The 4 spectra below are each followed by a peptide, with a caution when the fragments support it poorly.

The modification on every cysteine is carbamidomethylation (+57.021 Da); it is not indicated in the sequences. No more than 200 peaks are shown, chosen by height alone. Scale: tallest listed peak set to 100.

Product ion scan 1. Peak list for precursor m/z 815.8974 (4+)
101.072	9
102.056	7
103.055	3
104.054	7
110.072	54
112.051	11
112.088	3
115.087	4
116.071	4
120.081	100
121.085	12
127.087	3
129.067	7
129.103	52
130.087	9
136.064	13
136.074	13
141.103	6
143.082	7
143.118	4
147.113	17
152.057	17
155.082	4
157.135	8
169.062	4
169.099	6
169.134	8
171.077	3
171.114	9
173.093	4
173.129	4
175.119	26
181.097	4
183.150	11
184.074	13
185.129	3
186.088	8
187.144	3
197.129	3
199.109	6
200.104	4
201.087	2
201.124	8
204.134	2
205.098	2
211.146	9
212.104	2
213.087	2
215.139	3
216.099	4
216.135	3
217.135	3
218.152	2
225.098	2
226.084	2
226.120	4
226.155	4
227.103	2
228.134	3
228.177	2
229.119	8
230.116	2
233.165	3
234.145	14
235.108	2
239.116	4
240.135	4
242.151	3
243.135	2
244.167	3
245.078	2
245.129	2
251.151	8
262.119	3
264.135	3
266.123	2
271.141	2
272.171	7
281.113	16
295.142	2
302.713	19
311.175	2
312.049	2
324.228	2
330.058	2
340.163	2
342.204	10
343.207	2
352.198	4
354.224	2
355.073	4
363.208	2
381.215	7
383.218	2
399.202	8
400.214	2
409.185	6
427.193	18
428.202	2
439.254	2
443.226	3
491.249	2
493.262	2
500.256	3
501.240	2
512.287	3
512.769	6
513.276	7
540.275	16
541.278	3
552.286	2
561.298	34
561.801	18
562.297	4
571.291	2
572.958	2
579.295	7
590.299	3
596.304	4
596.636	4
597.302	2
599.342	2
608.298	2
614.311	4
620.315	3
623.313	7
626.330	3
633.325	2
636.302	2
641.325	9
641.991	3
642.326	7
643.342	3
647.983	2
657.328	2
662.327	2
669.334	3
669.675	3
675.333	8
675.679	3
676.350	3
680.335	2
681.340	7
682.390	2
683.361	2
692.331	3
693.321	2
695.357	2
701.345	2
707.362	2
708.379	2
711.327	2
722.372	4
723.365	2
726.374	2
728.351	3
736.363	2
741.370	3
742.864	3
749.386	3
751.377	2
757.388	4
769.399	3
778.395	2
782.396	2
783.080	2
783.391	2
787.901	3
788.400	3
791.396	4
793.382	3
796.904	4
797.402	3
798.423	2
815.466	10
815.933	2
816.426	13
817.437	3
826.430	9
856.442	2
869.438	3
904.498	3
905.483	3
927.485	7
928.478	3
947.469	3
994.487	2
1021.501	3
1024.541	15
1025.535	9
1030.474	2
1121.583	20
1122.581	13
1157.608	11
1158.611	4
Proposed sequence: STTHLTPT(+79.97)PSRPSTQHGATTPPTGSSTLFSK - 30%; or STTHLTPTPSRPSTQHGATT(+79.97)PPTGSSTLFSK - 20%; or STTHLTPTPSRPSTQHGAT(+79.97)TPPTGSSTLFSK - 10%; or STTHLTPTPSRPS(+79.97)TQHGATTPPTGSSTLFSK - 10%
The fragments leave the site open.
Identified fragments, taking the likeliest candidate: immonium Q 101.072, immonium H 110.072, immonium R-NH3 112.088, immonium F 120.081, immonium F iso1 121.085, int(GA) 129.067, y1-H2O 129.103, y1-NH3 130.087, y1 147.113, int(AT-H2O) 155.082, b2-H2O 171.077, int(TP-CO) 171.114, int(AT) 173.093, int(TP-H2O) 181.097, int(LT-CO) 187.144, int(LT-H2O) 197.129, int(TP) 199.109, b4-H2O 2+ 205.098, int(LT) 215.139, y2-H2O 216.135, y2 234.145, int(FS) 235.108, int(TH) 239.116, int(HL) 251.151, int(QH) 266.123, int(TTH) 340.163, int(THL) 352.198, y3 381.215, a4 399.202, b4-H2O 409.185, b4 427.193, y10 2+ 512.769, b5 540.275, b5 iso1 541.278, y11-H2O 2+ 552.286, y11 2+ 561.298, y11 2+ iso1 561.801, y17 3+ 572.958, b6-H2O 623.313, int(PSRPST) 626.330, b6 641.325, b6 iso1 642.326, y15 2+ 726.374, b15-H3PO4 2+ 787.901, b15-H3PO4 2+ iso1 788.400, precursor-H3PO4 4+ 791.396, y8 826.430, y9 927.485, b20-H3PO4 2+ 1021.501, y10 1024.541, y11 1121.583, y11 iso1 1122.581

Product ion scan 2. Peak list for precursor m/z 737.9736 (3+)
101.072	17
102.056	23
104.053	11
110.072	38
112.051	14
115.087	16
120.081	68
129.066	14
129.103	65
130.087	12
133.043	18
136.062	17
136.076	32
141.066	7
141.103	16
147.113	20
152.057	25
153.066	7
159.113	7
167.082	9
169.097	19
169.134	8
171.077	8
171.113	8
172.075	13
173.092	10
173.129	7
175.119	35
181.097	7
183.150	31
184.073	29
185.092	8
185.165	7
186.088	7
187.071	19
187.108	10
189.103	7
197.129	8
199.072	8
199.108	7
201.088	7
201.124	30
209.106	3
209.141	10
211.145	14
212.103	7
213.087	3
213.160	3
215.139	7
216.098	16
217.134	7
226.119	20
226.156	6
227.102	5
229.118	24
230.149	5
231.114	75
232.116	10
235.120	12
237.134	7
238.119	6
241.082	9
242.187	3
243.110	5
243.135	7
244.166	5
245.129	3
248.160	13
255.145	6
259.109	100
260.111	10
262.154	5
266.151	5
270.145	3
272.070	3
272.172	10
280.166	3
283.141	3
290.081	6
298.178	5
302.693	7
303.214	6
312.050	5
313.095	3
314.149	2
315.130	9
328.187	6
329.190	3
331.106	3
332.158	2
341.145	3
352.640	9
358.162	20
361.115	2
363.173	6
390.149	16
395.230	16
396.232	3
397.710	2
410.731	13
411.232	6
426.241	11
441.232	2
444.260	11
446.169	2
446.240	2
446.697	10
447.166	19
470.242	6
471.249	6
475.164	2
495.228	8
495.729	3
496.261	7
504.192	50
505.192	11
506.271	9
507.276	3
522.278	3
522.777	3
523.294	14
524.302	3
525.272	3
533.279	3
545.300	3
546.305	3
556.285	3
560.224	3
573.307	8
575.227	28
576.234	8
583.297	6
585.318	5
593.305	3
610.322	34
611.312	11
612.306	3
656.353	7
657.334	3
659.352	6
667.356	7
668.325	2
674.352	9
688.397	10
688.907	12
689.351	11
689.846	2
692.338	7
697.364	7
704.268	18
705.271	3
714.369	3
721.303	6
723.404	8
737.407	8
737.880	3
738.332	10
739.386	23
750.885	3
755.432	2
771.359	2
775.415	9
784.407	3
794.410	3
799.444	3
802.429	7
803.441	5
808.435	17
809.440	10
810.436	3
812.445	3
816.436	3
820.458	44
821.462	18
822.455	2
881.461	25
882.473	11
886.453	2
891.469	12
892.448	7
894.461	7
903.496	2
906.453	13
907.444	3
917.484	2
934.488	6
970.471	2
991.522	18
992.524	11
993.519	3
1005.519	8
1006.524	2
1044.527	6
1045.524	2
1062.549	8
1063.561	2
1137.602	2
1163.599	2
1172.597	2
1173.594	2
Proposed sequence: (+42.01)-S(+79.97)FMGGAECSTAGNPLSQFTK - 99%
Mods: acetylation on the N-terminus and phosphorylation on S1; From protein: Peroxisomal targeting signal receptor (pex5, Q7SH09); Location: 2-21; Residues whose order the peaks leave open: S1-S9
Identified fragments: immonium Q 101.072, immonium E 102.056, immonium M 104.053, immonium F 120.081, y1-H2O 129.103, y1-NH3 130.087, immonium C(cam) 133.043, y1 147.113, int(GGA) 186.088, y2-H2O 230.149, int(AGN) 243.110, y2 248.160, b2-H3PO4 259.109, b2-H3PO4 iso1 260.111, int(PLS-H2O) 280.166, int(PLS) 298.178, int(GGAE) 315.130, int(AEC) 361.115, b3-H3PO4 390.149, y3 395.230, y3 iso1 396.232, y7 2+ 410.731, y7 2+ iso1 411.232, b4-H3PO4 447.166, y9 2+ 496.261, b5-H3PO4 504.192, b5-H3PO4 iso1 505.192, y4-NH3 506.271, y4-NH3 iso1 507.276, y4 523.294, y4 iso1 524.302, y11-H2O 2+ 573.307, b6-H3PO4 575.227, b6-H3PO4 iso1 576.234, y5-NH3 593.305, y5 610.322, int(PLSQFT) 674.352, b7-H3PO4 704.268, b7-H3PO4 iso1 705.271, y6 723.404, y7 820.458, y7 iso1 821.462, y8-NH3 917.484, y8 934.488, y9 991.522, y9 iso1 992.524, y9 iso2 993.519, y10 1062.549, y10 iso1 1063.561, y11 1163.599

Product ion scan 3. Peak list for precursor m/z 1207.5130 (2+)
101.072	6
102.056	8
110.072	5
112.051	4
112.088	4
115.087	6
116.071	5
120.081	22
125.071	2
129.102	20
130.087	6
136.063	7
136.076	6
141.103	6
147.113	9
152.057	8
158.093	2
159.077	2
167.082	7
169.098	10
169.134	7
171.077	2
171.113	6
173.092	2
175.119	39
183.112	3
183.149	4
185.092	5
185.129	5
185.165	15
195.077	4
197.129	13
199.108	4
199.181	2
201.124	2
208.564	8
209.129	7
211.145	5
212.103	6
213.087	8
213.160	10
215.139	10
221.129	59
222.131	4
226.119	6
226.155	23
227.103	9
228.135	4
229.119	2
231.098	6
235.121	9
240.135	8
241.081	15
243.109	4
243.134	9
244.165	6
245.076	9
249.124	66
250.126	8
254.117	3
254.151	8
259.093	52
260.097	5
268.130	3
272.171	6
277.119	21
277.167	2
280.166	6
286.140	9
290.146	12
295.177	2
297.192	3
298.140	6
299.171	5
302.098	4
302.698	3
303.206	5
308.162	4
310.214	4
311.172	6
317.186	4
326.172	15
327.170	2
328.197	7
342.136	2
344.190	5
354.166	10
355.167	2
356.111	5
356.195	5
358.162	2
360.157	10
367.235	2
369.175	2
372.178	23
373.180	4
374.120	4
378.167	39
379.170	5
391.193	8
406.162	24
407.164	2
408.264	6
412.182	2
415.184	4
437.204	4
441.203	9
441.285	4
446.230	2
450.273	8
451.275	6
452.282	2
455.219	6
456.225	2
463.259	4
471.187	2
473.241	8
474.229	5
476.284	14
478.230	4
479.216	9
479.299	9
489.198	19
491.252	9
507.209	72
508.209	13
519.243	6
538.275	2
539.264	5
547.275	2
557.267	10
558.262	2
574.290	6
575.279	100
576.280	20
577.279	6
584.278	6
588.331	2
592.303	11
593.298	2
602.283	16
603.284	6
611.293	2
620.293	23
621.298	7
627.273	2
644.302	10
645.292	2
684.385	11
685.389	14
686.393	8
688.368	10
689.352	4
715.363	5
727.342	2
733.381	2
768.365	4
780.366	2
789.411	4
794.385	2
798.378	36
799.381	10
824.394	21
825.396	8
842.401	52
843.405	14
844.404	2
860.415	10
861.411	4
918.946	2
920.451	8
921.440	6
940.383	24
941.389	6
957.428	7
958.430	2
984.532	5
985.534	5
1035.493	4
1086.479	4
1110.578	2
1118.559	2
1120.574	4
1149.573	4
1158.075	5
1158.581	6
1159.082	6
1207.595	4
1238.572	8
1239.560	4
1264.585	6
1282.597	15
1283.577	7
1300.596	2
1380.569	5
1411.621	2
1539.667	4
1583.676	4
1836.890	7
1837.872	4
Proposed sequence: TFEEILGDEPVEDPTS(+79.97)PSTDR - 95%
Mods: phosphorylation on S16; From protein: NTF2 domain-containing protein (NCU09259, Q7SF51); Location: 217-237; Residues whose order the peaks leave open: T1-F2, G7-E9, P10-D13, P14-S16
Identified fragments: immonium E 102.056, immonium R-NH3 112.088, immonium F 120.081, y1-NH3 158.093, int(PS-H2O) 167.082, int(PV-CO) 169.134, int(LG) 171.113, y1 175.119, int(PS) 185.092, int(PV) 197.129, int(PT) 199.108, int(VE-CO) 201.124, int(DP) 213.087, int(EI-CO) 215.139, a2 221.129, a2 iso1 222.131, int(EP) 227.103, int(VE) 229.119, int(EE-CO) 231.098, int(EE-H2O) 241.081, int(EI) 243.134, int(DE) 245.076, b2 249.124, b2 iso1 250.126, int(EE) 259.093, int(EE) iso1 260.097, int(FE) 277.119, int(LGD) 286.140, y2 290.146, int(GDE) 302.098, int(EPV-H2O) 308.162, int(EPV) 326.172, int(EEI-H2O) 354.166, int(EEI-H2O) iso1 355.167, b3-H2O 360.157, int(EEI) 372.178, int(EEI) iso1 373.180, b3 378.167, b3 iso1 379.170, y3 391.193, int(FEE) 406.162, int(FEE) iso1 407.164, int(LGDE) 415.184, y4 478.230, a4 479.216, b4-H2O 489.198, b4 507.209, b4 iso1 508.209, int(FEEI) 519.243, y5-H2O 557.267, y5 575.279, y5 iso1 576.280, y5 iso2 577.279, b5-H2O 602.283, b5-H2O iso1 603.284, b5 620.293, b5 iso1 621.298, y6-H3PO4 644.302, b6-H2O 715.363, b6 733.381, y8-H3PO4 842.401, y8-H3PO4 iso1 843.405, y8-H3PO4 iso2 844.404, y8 940.383, y8 iso1 941.389, y9-H3PO4 957.428, y9-H3PO4 iso1 958.430, y10-H3PO4 1086.479, y12-H3PO4 1282.597, y12 1380.569, y15-H3PO4 1583.676

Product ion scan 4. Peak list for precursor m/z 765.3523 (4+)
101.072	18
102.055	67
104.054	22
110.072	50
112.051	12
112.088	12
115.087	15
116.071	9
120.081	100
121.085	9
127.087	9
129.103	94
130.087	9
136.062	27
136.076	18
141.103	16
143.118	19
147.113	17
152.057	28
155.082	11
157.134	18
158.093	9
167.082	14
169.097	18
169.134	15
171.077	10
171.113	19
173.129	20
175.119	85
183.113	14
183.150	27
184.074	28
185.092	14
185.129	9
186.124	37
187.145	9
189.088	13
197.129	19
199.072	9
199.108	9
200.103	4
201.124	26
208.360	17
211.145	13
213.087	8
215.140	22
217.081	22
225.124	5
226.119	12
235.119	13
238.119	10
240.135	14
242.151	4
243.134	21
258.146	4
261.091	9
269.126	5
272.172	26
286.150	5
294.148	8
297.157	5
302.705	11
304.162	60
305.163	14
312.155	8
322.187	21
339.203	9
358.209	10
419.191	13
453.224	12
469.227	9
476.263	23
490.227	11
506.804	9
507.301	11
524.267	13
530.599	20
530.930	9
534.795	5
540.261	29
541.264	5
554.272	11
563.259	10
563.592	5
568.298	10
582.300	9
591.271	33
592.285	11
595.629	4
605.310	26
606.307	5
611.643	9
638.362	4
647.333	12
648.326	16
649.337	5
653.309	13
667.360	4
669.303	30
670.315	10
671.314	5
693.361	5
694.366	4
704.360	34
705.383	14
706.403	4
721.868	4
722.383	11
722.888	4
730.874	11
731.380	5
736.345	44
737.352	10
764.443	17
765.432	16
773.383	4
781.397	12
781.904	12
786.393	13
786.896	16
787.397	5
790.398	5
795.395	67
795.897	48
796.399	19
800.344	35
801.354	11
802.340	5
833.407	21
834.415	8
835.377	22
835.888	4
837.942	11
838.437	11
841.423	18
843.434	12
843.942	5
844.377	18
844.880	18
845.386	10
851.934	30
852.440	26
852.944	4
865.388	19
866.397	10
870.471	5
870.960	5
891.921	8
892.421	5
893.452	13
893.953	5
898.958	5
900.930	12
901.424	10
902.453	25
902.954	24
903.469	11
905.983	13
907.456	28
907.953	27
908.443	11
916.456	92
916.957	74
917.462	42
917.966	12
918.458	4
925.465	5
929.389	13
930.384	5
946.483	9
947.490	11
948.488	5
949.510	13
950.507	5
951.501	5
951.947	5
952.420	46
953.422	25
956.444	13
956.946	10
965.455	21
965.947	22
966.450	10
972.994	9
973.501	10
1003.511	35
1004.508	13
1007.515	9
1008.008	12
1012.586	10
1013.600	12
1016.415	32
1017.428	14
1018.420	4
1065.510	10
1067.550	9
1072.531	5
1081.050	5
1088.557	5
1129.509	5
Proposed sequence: ERAQS(+79.97)LAGHRPSSTELEISEM(+15.99)EAMFR - 60%; or ERAQS(+79.97)LAGHRPSSTELEISEMEAM(+15.99)FR - 30%
The fragments leave the site open.
From protein: Uncharacterized protein (NCU02272, Q7S594); Location: 342-367
Identified fragments, taking the likeliest candidate: immonium Q 101.072, a1 102.055, immonium M 104.054, immonium H 110.072, immonium R-NH3 112.088, immonium F 120.081, immonium F iso1 121.085, y1-NH3 158.093, y1 175.119, int(LAG) 242.151, b2-NH3 269.126, b2 286.150, y2 322.187, y3 453.224, y4 524.267, b5-H3PO4 554.272, b15 3+ 563.259, b15 3+ iso1 563.592, y5 653.309, b6-H3PO4 667.360, b14-H3PO4 2+ 730.874, b14-H3PO4 2+ iso1 731.380, y6-CH4SO 736.345, y6-CH4SO iso1 737.352, b8-H3PO4 795.395, b8-H3PO4 iso1 796.399, y6 800.344, y6 iso1 801.354, b15-H2O 2+ 835.377, b15 2+ 844.377, b15 2+ iso1 844.880, b15 2+ iso2 845.386, b16-H3PO4 2+ 851.934, b16-H3PO4 2+ iso1 852.440, b16-H3PO4 2+ iso2 852.944, y7-CH4SO 865.388, y7-CH4SO iso1 866.397, b16-H2O 2+ 891.921, b16-H2O 2+ iso1 892.421, b16 2+ 900.930, b16 2+ iso1 901.424, b17-H3PO4 2+ 916.456, b17-H3PO4 2+ iso1 916.957, b17-H3PO4 2+ iso2 917.462, b17-H3PO4 2+ iso3 917.966, y7 929.389, y7 iso1 930.384, y8-CH4SO 952.420, y8-CH4SO iso1 953.422, b17-H2O 2+ 956.444, b17-H2O 2+ iso1 956.946, b17 2+ 965.455, b18-H3PO4 2+ 972.994, b18-H3PO4 2+ iso1 973.501, y8 1016.415, b19 2+ 1065.510, b20-H3PO4 2+ 1081.050, b10-H3PO4 1088.557, y9 1129.509

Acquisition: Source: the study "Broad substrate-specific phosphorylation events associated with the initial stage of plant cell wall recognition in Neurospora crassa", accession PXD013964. The sample under study is from Neurospora crassa. Digestion enzyme: trypsin. Spectra were acquired on Q Exactive.